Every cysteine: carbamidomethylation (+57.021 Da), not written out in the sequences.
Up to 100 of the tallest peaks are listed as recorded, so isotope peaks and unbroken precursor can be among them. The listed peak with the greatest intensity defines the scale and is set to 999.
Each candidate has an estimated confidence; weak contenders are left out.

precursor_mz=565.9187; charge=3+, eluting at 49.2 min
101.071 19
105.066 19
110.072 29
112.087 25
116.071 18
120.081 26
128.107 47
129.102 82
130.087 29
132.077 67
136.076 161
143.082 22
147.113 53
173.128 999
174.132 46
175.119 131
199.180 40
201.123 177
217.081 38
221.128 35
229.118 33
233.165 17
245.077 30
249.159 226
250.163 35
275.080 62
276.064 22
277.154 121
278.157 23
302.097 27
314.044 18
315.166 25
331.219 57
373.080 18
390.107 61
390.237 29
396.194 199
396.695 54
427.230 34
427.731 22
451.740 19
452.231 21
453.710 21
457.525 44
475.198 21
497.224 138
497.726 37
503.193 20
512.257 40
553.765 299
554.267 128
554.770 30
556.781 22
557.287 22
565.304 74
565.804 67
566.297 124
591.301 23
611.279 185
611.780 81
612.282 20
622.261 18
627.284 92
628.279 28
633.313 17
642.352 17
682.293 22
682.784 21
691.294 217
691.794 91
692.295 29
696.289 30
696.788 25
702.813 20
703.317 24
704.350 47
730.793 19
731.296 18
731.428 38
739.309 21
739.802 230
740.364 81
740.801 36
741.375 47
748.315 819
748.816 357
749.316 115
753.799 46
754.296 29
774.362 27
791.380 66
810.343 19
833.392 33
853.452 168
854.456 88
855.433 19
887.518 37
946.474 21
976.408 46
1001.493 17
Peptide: SINCDISDAEMERR (very high)
Molecular formula: C65H110N22O27S2
Precursor error: -0.6 ppm
Backbone bonds with an ion: 11 of 13
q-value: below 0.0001
Neutral mass: 1694.734 Da
Marked peaks:
m/z 112.087: imm R-NH3
m/z 173.128: a2
m/z 174.132: a2 iso1
m/z 175.119: y1
m/z 201.123: b2
m/z 229.118: internal DI
m/z 275.080: internal NC
m/z 276.064: internal CD
m/z 315.166: b3
m/z 331.219: y2
m/z 390.107: internal NCD
m/z 396.194: y6++
m/z 396.695: y6++ iso1
m/z 453.710: y7++
m/z 475.198: b4
m/z 497.224: y8++
m/z 497.726: y8++ iso1
m/z 503.193: internal INCD
m/z 553.765: y9++
m/z 554.267: y9++ iso1
m/z 554.770: y9++ iso2
m/z 591.301: y4
m/z 611.279: y10++
m/z 611.780: y10++ iso1
m/z 612.282: y10++ iso2
m/z 682.293: y11-H2O++
m/z 682.784: y11-NH3++
m/z 691.294: y11++
m/z 691.794: y11++ iso1
m/z 692.295: y11++ iso2
m/z 739.309: y12-H2O++
m/z 739.802: y12-NH3++
m/z 748.315: y12++
m/z 748.816: y12++ iso1
m/z 749.316: y12++ iso2
m/z 774.362: y6-NH3
m/z 791.380: y6
m/z 976.408: b9
Probably co-isolated: VSLEACVQAR (2+, m/z 566.79): y5 633.313, y6 704.350, y7 833.392, y8 946.474

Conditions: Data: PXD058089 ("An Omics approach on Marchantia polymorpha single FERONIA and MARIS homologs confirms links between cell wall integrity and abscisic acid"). The sample was taken from Marchantia polymorpha. Sample details: run type: fraction series; material: thallus with rhizoids; pooled conditions: Tak-1, Tak-2, Mpfer-1, Mpmri-1; extract: strong cation exchange fractionation; fraction: SCX fraction 8. enzyme=trypsin. How were the spectra acquired? On Q Exactive Plus, using HCD.